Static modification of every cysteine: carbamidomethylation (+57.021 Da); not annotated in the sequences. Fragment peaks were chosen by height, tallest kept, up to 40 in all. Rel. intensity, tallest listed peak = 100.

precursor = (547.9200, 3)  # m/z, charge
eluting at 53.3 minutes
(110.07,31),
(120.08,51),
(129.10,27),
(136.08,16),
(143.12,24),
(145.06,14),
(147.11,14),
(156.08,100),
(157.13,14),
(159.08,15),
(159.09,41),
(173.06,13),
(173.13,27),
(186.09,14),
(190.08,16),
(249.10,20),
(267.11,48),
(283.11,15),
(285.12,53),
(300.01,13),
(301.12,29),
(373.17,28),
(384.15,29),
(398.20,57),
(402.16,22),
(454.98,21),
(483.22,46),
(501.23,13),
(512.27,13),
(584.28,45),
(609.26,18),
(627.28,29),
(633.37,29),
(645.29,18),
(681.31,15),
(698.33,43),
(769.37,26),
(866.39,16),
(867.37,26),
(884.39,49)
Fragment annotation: Imm-H 110.07, a2 145.06, y1 156.08, Imm-W 159.09, b2 173.06, internal GQ 186.09, y2-H2O 267.11, b3-H2O 283.11, y2 285.12, b3 301.12, internal SGLD 373.17, b4-H2O 384.15, y3 398.20, b4 402.16, b5-H2O 483.22, b5 501.23, y4 584.28, b7-H2O 627.28, b7 645.29, y5-NH3 681.31, y5 698.33, y6 769.37, y7-NH3 867.37, y7 884.39
First choice: N[Deamidated]GQTVSGLDANWLEH (prob. 90%)
Modifications: deamidation on N1 | Molecular formula: C70H104N20O26 | Theoretical neutral mass: 1640.7431 Da | Precursor mass error: -3.0 ppm | Matched intensity: 71% | Protein: Raftlin (RFTN1, Q14699) | Residues: 307-321 | Residues whose order the peaks leave open: N1-G2, S6-G7

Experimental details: The sample under study is from Homo sapiens. Acquired with HCD fragmentation.